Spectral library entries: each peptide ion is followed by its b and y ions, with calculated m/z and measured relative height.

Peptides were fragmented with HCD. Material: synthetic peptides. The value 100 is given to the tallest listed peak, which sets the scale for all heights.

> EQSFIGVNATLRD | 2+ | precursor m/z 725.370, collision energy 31
845.448; 100 y8
958.532; 34 y9
689.358; 29 y6
1192.632; 29 y11
258.108; 14 b2
788.426; 12 y7
1105.600; 11 y10
345.140; 7 b3
575.315; 7 y5
504.278; 6 y4
290.146; 4 y2
492.209; 4 b4
403.230; 3 y3
479.769; 2 y9++
553.304; 2 y10++
660.849; 2 y12++

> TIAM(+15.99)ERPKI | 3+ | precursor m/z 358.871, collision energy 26
430.737; 100 y7++
642.393; 20 y5
487.279; 16 y8++
395.218; 14 y6++
215.139; 7 b2
789.429; 6 y6
132.102; 5 y1
513.351; 5 y4
860.466; 5 y7
357.250; 4 y3
260.197; 1 y2

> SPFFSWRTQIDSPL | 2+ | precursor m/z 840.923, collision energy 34
229.155; 100 y2
1365.659; 44 b11
185.092; 27 b2
332.160; 20 b3
1202.616; 18 y10
1349.685; 16 y11
1452.691; 16 b12
316.187; 10 y3
1137.548; 8 b9
1496.753; 8 y12
1115.584; 7 y9
479.229; 6 b4
1250.632; 6 b10
908.441; 5 b7
929.505; 5 y8
683.333; 3 b11++
132.102; 2 y1
566.261; 2 b5
569.277; 2 b9++
1009.489; 2 b8

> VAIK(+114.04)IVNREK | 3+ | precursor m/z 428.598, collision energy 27
592.859; 100 y9++
557.341; 73 y8++
500.799; 38 y7++
758.452; 22 y6
645.368; 17 y5
171.113; 15 b2
546.299; 14 y4
1000.590; 6 y7
147.113; 4 y1
379.730; 2 y6++
526.335; 2 b4
639.419; 2 b5
284.197; 1 b3
323.188; 1 y5++